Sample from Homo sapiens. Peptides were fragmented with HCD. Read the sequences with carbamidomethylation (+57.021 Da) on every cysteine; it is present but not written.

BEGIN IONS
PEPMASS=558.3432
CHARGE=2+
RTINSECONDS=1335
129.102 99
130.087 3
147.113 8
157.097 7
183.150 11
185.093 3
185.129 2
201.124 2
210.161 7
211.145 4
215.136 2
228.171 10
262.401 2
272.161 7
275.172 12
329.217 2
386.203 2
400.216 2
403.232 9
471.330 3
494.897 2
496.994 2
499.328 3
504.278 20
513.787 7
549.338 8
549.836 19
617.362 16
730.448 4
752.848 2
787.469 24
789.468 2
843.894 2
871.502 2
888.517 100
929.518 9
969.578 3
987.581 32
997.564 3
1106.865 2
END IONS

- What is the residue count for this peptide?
  The peptide has 11 residues.

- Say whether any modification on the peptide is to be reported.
  Negative.

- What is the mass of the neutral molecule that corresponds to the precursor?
  The value is 1114.672 Da, the product of (m/z − 1.00728) and 2.

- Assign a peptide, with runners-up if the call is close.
  KVTGIITQGAK
Match probability: 0.99

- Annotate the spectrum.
  129.102	y1-H2O
130.087	y1-NH3
147.113	y1
201.124	y2-NH3
210.161	b2-H2O
211.145	b2-NH3
228.171	b2
272.161	int TGI
275.172	y3
329.217	b3
386.203	y4-NH3
403.232	y4
471.330	a5
499.328	b5
504.278	y5
549.338	p-H2O++
549.836	p-NH3++
617.362	y6
730.448	y7
787.469	y8
888.517	y9
969.578	b10
987.581	y10

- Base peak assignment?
  The peak at m/z 888.517 comes from y9, that is, the last 9 residues (TGIITQGAK), charge 1+.

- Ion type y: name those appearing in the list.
  y1, y3, y4, y5, y6, y7, y8, y9 and y10.

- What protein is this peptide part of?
  EGF-like repeat and discoidin I-like domain-containing protein 3 (EDIL3, O43854), residues 387 to 397.

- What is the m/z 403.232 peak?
  m/z 403.232 represents y4, namely the last 4 residues (QGAK), charge 1+.